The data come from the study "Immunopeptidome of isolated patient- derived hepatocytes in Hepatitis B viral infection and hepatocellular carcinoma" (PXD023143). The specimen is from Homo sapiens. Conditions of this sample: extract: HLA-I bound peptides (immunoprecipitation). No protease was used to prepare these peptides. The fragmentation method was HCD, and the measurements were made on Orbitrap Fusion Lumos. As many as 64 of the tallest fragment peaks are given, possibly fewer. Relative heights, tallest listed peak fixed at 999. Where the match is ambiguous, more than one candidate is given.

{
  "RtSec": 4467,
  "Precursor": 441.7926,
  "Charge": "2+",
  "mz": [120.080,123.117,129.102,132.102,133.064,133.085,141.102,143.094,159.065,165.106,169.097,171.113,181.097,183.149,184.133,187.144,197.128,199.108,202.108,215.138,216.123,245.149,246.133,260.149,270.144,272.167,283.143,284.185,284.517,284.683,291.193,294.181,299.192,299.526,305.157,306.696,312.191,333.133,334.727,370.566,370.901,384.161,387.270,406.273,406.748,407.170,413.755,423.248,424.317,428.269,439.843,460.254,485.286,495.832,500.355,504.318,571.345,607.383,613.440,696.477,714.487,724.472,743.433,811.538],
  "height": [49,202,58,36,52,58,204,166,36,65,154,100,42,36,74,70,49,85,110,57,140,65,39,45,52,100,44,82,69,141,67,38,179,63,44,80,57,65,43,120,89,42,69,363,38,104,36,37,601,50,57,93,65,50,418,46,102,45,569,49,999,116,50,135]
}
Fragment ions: y3 at 387.270, y4 at 500.355, y5 at 613.440, y6 at 714.487, y7 at 811.538, y7(2+) at 406.273, b2 at 169.097, b3 at 270.144, y6-H2O at 696.477, a2 at 141.102, int. PT-CO at 171.113, int. PT-H2O at 181.097, int. TL-CO at 187.144, int. TL-H2O at 197.128, int. PT at 199.108, int. TL at 215.138, int. PTL-H2O at 294.181, int. PTL at 312.191
What it could be:
1) APTLLRLV, 99%
Theoretical neutral mass: 881.5698 Da
Precursor mass error: +0.9 ppm
Explained intensity: 47%
Cleavages seen: 5 of 7
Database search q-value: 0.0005